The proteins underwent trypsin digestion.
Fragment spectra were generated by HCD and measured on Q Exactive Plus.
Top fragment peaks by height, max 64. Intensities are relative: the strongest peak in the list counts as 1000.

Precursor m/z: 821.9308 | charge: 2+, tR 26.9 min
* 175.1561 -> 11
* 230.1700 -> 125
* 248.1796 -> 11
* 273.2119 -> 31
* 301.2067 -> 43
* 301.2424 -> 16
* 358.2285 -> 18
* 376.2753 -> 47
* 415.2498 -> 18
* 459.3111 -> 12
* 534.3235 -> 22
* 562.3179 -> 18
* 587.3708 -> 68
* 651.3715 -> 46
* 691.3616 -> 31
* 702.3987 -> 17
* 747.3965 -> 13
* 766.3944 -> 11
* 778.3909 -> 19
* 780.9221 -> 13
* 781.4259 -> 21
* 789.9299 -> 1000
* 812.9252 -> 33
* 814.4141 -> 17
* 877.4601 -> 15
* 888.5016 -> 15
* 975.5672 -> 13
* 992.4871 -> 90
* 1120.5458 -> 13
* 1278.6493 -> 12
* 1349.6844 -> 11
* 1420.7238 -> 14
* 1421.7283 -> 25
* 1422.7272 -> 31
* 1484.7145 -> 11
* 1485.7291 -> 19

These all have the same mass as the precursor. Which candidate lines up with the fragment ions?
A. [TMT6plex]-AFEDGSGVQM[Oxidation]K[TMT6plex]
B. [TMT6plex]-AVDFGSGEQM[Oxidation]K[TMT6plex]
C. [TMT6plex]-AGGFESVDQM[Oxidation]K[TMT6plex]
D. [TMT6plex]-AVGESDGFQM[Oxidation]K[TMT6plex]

C

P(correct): 0.99
Annotation:
| m/z | ion |
|---|---|
| 376.2753 | y1 |
| 651.3715 | y3 |
| 766.3944 | y4 |
| 301.2067 | b1 |
| 358.2285 | b2 |
| 415.2498 | b3 |
| 562.3179 | b4 |
| 691.3616 | b5 |
| 778.3909 | b6 |
| 877.4601 | b7 |
| 992.4871 | b8 |
| 1120.5458 | b9 |
| 459.3111 | y2-CH4SO |
| 587.3708 | y3-CH4SO |
| 702.3987 | y4-CH4SO |
| 888.5016 | y6-CH4SO |
| 1278.6493 | y10-CH4SO |
| 273.2119 | a1 |
| 534.3235 | a4 |
| 789.9299 | prec-CH4SO 2+ |
| 812.9252 | prec-H2O 2+ |
| 230.1700 | whole tag |